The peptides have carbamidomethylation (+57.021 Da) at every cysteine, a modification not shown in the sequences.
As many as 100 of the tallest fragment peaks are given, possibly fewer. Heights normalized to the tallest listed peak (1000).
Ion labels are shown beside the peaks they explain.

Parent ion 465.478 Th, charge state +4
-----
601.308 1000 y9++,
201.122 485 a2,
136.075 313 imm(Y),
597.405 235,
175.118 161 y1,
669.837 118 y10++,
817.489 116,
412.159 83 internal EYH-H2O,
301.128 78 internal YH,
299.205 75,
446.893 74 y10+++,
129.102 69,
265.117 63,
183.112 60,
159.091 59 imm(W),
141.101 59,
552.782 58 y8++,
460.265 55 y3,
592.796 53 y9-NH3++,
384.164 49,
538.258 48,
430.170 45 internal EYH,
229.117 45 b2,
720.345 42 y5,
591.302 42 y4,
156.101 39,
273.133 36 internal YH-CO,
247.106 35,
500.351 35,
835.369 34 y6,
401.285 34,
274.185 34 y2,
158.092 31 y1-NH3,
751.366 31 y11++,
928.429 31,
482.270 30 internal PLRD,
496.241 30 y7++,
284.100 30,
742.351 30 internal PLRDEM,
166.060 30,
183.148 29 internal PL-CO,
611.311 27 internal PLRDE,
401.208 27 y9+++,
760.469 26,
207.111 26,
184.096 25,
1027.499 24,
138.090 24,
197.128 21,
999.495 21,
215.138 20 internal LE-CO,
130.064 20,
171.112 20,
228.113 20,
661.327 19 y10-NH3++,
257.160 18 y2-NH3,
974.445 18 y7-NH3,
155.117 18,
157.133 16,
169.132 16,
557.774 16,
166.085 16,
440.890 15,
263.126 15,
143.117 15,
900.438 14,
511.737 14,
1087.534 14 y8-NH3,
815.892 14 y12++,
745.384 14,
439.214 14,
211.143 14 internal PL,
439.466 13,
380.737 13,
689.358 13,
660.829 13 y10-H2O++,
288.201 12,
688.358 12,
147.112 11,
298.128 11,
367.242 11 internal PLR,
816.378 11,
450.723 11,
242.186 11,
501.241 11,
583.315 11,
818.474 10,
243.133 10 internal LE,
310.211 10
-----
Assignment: DLEYHPLRDEMWVR [99%]
Mods: none
Molecular formula: C83H123N23O24S
Bond coverage: 12 of 13
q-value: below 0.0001
Species: Phaeodactylum tricornutum
Order taken from the database: D1-L2
Further peaks fit a co-eluting peptide: IGYPVLIR, charge 2, m/z 465.79; its peaks: b2 (171.11) | y2 (288.20) | y3 (401.29) | y4 (500.35) | y5 (597.41) | y6 (760.47) | y7 (817.49)

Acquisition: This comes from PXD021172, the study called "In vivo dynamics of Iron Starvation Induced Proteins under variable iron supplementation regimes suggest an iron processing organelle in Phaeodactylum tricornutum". The sample derives from Phaeodactylum tricornutum. Sample details: material: cells. Proteins were digested with trypsin. Mass spectrometer: Q Exactive Plus.